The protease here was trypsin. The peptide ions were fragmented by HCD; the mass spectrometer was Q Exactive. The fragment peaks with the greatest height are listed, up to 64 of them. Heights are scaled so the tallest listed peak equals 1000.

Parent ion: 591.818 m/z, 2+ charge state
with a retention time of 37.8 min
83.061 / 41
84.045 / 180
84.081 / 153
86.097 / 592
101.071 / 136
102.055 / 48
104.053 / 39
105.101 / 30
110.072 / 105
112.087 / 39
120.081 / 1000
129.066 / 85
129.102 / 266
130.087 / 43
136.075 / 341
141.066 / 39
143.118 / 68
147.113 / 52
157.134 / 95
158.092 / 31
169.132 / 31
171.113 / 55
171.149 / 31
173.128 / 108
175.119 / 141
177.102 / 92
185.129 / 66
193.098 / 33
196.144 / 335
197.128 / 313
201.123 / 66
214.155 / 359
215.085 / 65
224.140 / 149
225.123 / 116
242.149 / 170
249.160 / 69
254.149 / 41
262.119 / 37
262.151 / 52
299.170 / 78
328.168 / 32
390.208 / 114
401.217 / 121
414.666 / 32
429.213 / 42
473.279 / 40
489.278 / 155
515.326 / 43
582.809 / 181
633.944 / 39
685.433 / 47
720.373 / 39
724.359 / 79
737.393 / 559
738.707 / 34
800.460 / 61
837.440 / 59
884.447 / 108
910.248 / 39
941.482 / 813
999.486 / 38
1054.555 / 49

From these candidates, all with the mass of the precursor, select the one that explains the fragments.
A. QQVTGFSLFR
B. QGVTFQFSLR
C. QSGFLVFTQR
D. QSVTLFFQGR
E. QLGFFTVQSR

E fits best. b and y ions matched to peaks: 2 for A, 2 for B, 2 for C, 2 for D and 10 for E.

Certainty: 0.99
Peak labels:
- imm. Q-NH3, 84.045
- imm. L/I, 86.097
- a1, 101.071
- imm. R-NH3, 112.087
- imm. F, 120.081
- LG-CO internal, 143.118
- y1-NH3, 158.092
- LG internal, 171.113
- TV-CO internal, 173.128
- y1, 175.119
- TV internal, 201.123
- a2, 214.155
- b2-H2O, 224.140
- b2-NH3, 225.123
- b2, 242.149
- y2, 262.151
- b3, 299.170
- y3, 390.208
- b4-NH3, 429.213
- y4, 489.278
- precursor-H2O^2, 582.809
- y6-NH3, 720.373
- y6, 737.393
- y7, 884.447
- y8, 941.482
- y9, 1054.555